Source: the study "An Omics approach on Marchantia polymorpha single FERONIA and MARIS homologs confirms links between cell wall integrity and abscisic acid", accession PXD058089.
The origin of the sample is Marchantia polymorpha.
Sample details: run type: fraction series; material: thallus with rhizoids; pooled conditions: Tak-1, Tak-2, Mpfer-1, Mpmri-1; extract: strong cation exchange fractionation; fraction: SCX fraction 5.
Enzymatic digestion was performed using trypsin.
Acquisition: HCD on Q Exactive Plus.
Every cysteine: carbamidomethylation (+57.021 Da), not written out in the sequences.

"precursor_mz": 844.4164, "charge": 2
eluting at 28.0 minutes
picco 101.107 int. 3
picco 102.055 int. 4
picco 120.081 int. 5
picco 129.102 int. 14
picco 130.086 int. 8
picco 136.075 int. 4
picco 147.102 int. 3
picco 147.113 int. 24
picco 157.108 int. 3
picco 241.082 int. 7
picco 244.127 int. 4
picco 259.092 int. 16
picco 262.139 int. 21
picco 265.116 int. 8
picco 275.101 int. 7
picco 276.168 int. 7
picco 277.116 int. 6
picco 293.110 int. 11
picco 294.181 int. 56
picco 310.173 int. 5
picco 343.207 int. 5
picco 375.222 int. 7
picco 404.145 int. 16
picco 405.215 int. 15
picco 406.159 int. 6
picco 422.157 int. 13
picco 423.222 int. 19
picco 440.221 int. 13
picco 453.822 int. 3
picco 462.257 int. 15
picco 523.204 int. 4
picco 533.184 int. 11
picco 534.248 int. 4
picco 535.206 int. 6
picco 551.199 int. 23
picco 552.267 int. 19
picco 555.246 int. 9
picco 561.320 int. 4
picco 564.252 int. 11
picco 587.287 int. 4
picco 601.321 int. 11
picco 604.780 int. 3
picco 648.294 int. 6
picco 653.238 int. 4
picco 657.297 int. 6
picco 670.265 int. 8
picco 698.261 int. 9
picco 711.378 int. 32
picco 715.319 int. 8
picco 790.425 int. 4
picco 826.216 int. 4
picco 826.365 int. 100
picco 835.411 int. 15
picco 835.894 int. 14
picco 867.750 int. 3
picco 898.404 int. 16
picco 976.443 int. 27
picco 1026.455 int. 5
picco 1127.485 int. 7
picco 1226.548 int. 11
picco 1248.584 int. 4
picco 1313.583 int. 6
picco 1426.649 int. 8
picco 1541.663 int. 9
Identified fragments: {"147.113": "y1 +K", "262.139": "y2 +D", "375.222": "y3 +I", "462.257": "y4 +S", "561.320": "y5 +V", "790.425": "y7 +QT", "1248.584": "y12", "440.221": "b4", "898.404": "b9", "1026.455": "b10 +Q", "1127.485": "b11 +T", "564.252": "b11²⁺", "1226.548": "b12 +V", "1313.583": "b13 +S", "657.297": "b13²⁺", "129.102": "y1-H2O", "130.086": "y1-NH3", "244.127": "y2-H2O", "587.287": "y11-H2O²⁺", "555.246": "b11-H2O²⁺", "604.780": "b12-H2O²⁺", "648.294": "b13-H2O²⁺", "835.411": "parent-H2O²⁺", "835.894": "parent-NH3²⁺", "101.107": "Imm-K"}
Peptide: RPADGTQGDQTVSIDK [confident, 99%]
PTMs: none
Molecular formula: C68H114N22O28
Monoisotopic mass: 1686.8173 Da
Precursor mass error: +0.6 ppm
Explained intensity: 31%
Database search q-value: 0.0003
Observed mass: 1686.818 Da